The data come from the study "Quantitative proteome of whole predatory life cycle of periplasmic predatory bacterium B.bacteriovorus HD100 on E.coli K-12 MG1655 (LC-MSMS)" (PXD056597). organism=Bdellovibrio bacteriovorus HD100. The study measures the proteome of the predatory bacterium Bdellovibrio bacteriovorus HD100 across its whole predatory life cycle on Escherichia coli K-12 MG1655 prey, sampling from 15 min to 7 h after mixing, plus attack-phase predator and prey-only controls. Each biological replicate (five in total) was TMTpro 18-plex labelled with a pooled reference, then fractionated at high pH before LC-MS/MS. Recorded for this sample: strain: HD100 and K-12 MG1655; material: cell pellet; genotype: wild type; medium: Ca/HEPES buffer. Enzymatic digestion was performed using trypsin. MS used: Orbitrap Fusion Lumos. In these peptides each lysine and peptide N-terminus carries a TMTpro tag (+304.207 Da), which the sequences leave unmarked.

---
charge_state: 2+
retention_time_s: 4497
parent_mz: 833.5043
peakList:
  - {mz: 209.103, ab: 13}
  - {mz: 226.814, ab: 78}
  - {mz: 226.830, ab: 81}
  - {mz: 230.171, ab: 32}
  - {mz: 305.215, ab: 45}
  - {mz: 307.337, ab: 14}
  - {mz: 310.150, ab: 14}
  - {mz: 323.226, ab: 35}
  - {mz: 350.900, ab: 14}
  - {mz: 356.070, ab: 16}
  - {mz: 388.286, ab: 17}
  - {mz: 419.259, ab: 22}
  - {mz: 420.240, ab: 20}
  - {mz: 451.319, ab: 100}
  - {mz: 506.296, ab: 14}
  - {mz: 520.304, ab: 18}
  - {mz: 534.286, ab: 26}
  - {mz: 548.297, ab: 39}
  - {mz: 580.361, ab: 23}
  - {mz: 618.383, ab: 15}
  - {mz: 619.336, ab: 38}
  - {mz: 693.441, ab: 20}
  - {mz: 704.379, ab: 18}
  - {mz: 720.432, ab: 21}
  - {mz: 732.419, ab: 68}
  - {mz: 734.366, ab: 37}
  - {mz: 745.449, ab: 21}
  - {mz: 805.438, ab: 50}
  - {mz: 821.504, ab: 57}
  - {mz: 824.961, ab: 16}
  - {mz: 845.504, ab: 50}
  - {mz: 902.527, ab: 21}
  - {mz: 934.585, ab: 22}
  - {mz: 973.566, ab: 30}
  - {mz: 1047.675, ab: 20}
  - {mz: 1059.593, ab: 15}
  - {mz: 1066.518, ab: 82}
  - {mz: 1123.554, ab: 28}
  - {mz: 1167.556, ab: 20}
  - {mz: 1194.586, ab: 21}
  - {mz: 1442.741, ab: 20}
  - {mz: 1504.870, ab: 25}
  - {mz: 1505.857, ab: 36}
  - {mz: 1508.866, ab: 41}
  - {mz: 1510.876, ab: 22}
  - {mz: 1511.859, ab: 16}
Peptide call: NEAILGALEK
Conf.: secure, 99%
Precursor mass error: -1.1 ppm | Matched intensity: 40% | Bond coverage: 9 of 9 | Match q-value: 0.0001 | Protein's organism: Bdellovibrio bacteriovorus | Observed mass: 1664.994 Da | Order taken from the database: none
Labelled peaks:
y1 +K	451.319
y2 +E	580.361
y3 +L	693.441
y5 +GA	821.504
y6 +L	934.585
y7 +I	1047.675
b1 +N	419.259
b2 +E	548.297
b3 +A	619.336
b4 +I	732.419
b5 +L	845.504
b6 +G	902.527
b7 +A	973.566
a2	520.304
tag ion	305.215